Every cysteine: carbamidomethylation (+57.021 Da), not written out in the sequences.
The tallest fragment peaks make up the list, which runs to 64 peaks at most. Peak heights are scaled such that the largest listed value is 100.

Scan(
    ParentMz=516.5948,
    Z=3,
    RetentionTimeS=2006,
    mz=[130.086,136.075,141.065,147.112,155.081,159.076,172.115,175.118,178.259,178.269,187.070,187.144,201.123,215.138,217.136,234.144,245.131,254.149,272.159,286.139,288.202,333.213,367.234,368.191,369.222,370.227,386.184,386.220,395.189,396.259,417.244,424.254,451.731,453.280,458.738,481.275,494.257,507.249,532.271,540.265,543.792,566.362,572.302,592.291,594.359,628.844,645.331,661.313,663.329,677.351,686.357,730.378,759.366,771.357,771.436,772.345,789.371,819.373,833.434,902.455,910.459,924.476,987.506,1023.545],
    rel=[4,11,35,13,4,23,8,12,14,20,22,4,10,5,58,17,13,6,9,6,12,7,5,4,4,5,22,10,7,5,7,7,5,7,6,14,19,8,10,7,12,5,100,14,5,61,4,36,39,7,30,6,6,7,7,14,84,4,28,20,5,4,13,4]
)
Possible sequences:
1. ELQKM(+15.99)LQEDELR (99%)
Elemental formula: C64H110N18O24S
Intensity explained: 26%
Cleavages seen: 7 of 11
Cleavage: one end was not made by the enzyme
Ion assignments: {"175.118": "y1", "288.202": "y2", "417.244": "y3", "532.271": "y4", "661.313": "y5", "789.371": "y6", "395.189": "y6^2", "902.455": "y7", "451.731": "y7^2", "771.357": "y6-H2O", "772.345": "y6-NH3", "386.184": "y6-H2O^2", "481.275": "b4-H2O", "215.138": "a2"}

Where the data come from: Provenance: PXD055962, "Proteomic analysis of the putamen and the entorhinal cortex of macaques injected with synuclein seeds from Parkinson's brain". The sample: organism: Papio (baboon). Peptides were generated by digestion with trypsin. The mass spectrometer used was Orbitrap Fusion Lumos, with HCD as the fragmentation method.